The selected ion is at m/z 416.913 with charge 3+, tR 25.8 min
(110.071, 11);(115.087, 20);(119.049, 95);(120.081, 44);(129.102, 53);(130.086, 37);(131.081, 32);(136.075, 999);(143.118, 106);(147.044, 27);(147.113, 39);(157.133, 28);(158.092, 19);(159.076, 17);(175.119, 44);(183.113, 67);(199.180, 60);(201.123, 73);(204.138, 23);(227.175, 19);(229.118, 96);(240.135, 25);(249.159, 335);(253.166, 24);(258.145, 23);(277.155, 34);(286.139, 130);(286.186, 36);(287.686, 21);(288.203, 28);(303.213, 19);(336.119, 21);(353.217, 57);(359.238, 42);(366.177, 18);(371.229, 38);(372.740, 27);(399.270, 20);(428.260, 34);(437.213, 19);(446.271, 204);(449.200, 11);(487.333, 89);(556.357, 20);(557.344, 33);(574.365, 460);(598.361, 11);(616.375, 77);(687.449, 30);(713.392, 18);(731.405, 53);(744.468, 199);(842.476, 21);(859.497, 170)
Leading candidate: YILDGISALRK
Match confidence: 0.99
Formula: C57H97N15O16
Monoisotopic mass: 1247.7238 Da
Protein match: Interleukin-6 (IL6, P05231)
Neutral mass: 1247.717 Da
Residues the ladder does not order: Y1-I2, A8-L9
Interpreted peaks:
(110.071, 11) none;(115.087, 20) none;(119.049, 95) none;(120.081, 44) none;(129.102, 53) y(1)-H2O;(130.086, 37) y(1)-NH3;(131.081, 32) int. SA-CO;(136.075, 999) Y immonium;(143.118, 106) none;(147.044, 27) none;(147.113, 39) y(1);(157.133, 28) none;(158.092, 19) none;(159.076, 17) int. SA;(175.119, 44) none;(183.113, 67) int. IS-H2O;(199.180, 60) int. IL-CO;(201.123, 73) int. IS;(204.138, 23) none;(227.175, 19) int. IL;(229.118, 96) int. LD;(240.135, 25) int. GIS-H2O;(249.159, 335) a(2);(253.166, 24) none;(258.145, 23) int. GIS;(277.155, 34) b(2);(286.139, 130) int. LDG;(286.186, 36) y(2)-NH3;(287.686, 21) y(5)^2+;(288.203, 28) none;(303.213, 19) y(2);(336.119, 21) none;(353.217, 57) none;(359.238, 42) none;(366.177, 18) none;(371.229, 38) none;(372.740, 27) y(7)^2+;(399.270, 20) y(3)-NH3;(428.260, 34) int. SALR;(437.213, 19) none;(446.271, 204) none;(449.200, 11) none;(487.333, 89) y(4);(556.357, 20) y(5)-H2O;(557.344, 33) y(5)-NH3;(574.365, 460) y(5);(598.361, 11) none;(616.375, 77) none;(687.449, 30) y(6);(713.392, 18) none;(731.405, 53) none;(744.468, 199) y(7);(842.476, 21) y(8)-NH3;(859.497, 170) y(8)

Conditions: This one is from Homo sapiens. Sample details: strain: normal human dermal fibroblasts; material: culture supernatant (secreted proteins); treatment: interleukin-1beta + dexamethasone; method: shotgun proteomics, Q Exactive. The proteins underwent trypsin digestion. Fragmentation = HCD.